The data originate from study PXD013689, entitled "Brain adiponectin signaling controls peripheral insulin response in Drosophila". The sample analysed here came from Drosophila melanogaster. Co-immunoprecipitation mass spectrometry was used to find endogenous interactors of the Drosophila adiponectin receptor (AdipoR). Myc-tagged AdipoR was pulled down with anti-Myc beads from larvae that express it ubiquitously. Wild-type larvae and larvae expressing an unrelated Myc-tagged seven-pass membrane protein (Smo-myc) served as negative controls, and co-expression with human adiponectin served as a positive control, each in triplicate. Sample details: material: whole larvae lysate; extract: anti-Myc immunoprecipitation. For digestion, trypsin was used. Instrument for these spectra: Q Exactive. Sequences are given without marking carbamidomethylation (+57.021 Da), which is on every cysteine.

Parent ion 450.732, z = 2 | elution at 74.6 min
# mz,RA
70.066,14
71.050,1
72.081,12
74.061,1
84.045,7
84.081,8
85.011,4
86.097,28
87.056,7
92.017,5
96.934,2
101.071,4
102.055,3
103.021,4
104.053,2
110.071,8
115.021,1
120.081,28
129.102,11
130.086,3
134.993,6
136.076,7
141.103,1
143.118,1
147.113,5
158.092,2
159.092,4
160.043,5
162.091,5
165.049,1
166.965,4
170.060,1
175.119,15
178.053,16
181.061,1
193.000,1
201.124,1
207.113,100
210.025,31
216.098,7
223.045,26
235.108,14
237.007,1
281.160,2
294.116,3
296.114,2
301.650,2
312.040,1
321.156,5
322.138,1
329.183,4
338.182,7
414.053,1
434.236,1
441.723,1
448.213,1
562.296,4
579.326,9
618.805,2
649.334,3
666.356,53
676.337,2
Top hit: SFSQLYR
Assignment confidence: 85%
Competing matches: none of these, probability 15%
Modified residues: none
Intensity explained: 58%
Backbone bonds with an ion: 4 of 6
Order taken from the database: S1-F2, Q4-L5
Peak identities: [(175.119, "y1"), (338.182, "y2"), (579.326, "y4"), (666.356, "y5"), (235.108, "b2"), (322.138, "b3"), (158.092, "y1-17"), (321.156, "y2-17"), (434.236, "y3-17"), (562.296, "y4-17"), (649.334, "y5-17"), (207.113, "a2"), (441.723, "precursor-18(2+)"), (216.098, "SQ internal"), (329.183, "SQL internal"), (84.045, "imm Q-17"), (86.097, "imm L/I"), (101.071, "imm Q"), (120.081, "imm F"), (136.076, "imm Y")]